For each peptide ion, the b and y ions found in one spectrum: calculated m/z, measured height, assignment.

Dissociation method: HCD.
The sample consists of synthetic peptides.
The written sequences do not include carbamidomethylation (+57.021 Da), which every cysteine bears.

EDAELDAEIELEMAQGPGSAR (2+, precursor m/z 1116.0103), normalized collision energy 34
175.119=0.62 = y1
245.077=1.00 = b2
316.114=0.47 = b3
558.241=0.33 = b5
673.268=0.23 = b6
744.305=0.32 = b7

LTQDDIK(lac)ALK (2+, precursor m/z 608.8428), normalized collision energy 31
147.113=0.55 = y1
215.139=0.64 = b2
260.197=0.21 = y2
322.721=0.02 = y5++
331.234=0.38 = y3
343.198=0.06 = b3
443.729=0.02 = b7++
458.225=0.08 = b4
501.777=0.11 = y8++
531.350=0.49 = y4
535.790=0.01 = b9++
552.301=0.11 = y9++
644.434=0.20 = y5
686.336=0.01 = b6
759.461=0.34 = y6
874.488=1.00 = y7
957.489=0.01 = b8
1002.547=0.61 = y8
1103.594=0.20 = y9

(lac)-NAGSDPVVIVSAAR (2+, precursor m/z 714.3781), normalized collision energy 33
175.119=0.67 = y1
187.071=0.43 = b1
246.156=0.03 = y2
258.108=0.04 = b2
317.193=0.09 = y3
404.225=0.36 = y4
456.287=0.06 = y9++
503.294=0.42 = y5
616.378=0.54 = y6
715.446=0.52 = y7
814.515=0.11 = y8
911.567=1.00 = y9
1026.594=0.15 = y10
1113.626=0.07 = y11

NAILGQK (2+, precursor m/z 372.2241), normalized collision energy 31
147.113=0.09 = y1
186.087=0.01 = b2
223.142=0.01 = y4++
275.171=0.07 = y2
279.684=0.03 = y5++
299.171=0.08 = b3
315.203=0.01 = y6++
332.193=0.46 = y3
412.255=0.03 = b4
445.277=0.63 = y4
558.361=1.00 = y5
629.398=0.75 = y6

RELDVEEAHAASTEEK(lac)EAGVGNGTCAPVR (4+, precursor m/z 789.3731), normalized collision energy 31
175.119=0.53 = y1
186.124=0.03 = y3++
257.635=0.07 = b4++
371.240=0.38 = y3
384.188=0.09 = b10+++
436.211=0.01 = b7++
437.714=0.05 = y8++
442.277=0.30 = y4
466.224=0.08 = y9++
514.262=0.14 = b4
540.259=0.36 = b9++
575.778=0.21 = b10++
611.297=0.43 = b11++
613.330=0.05 = b5
654.813=0.24 = b12++
666.308=0.02 = b17+++
760.377=0.17 = y7
769.858=0.04 = b14++
808.888=0.73 = y15++
834.379=1.00 = b15++
871.416=0.09 = b7
931.441=0.24 = y9
934.437=0.41 = b16++
998.958=0.38 = b17++
1030.510=0.12 = y10
1034.477=0.15 = b18++
1062.988=0.20 = b19++
1079.512=0.06 = b9
1087.531=0.05 = y11
1112.522=0.11 = b20++
1141.033=0.27 = b21++
1221.586=0.07 = b11
1308.618=0.07 = b12
1538.708=0.05 = b14

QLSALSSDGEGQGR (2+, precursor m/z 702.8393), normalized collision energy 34
175.119=0.72 = y1
232.140=0.25 = y2
242.150=0.05 = b2
329.182=0.06 = b3
400.219=1.00 = b4
417.220=0.03 = y4
600.335=0.35 = b6

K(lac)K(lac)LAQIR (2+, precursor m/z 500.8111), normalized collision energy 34
175.119=0.18 = y1
288.203=0.05 = y2
400.753=0.02 = y6++
401.239=0.16 = b2
416.262=0.09 = y3
487.299=0.37 = y4
514.324=0.08 = b3
585.361=0.02 = b4
600.383=1.00 = y5
713.419=0.01 = b5
800.499=0.41 = y6
826.503=0.01 = b6

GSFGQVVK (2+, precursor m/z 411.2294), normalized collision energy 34
145.061=0.16 = b2
147.113=1.00 = y1
246.181=0.37 = y2
292.129=0.06 = b3
339.203=0.06 = y6++
345.250=0.12 = y3
473.308=0.05 = y4
530.330=0.71 = y5
677.398=0.22 = y6

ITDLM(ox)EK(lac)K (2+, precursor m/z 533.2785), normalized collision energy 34
147.113=0.93 = y1
215.139=0.37 = b2
312.157=0.19 = y4++
330.166=0.30 = b3
347.229=1.00 = y2
426.213=0.19 = y6++
443.250=0.32 = b4
476.271=0.77 = y3
590.285=0.14 = b5
851.418=0.40 = y6

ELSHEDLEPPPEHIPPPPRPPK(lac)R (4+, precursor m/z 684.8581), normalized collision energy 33
175.119=0.31 = y1
243.134=0.02 = b2
330.166=0.03 = b3
371.889=0.01 = y9+++
455.270=0.02 = y11+++
460.277=0.05 = y7++
467.225=0.02 = b4
508.804=0.10 = y8++
525.741=0.04 = b9++
530.635=0.08 = y13+++
557.330=1.00 = y9++
562.986=0.29 = y14+++
569.341=0.03 = y4
595.337=0.31 = y15+++
596.267=0.03 = b5
613.872=0.12 = y10++
682.401=0.09 = y11++
687.315=0.01 = b12++
711.294=0.12 = b6
714.388=0.01 = y18+++
746.923=0.05 = y12++
755.844=0.07 = b13++
795.449=0.36 = y13++
824.378=0.10 = b7
843.976=0.14 = y14++
892.502=0.07 = y15++
919.547=0.02 = y7
953.421=0.33 = b8
1016.600=0.01 = y8
1113.653=0.08 = y9
1373.622=0.03 = b12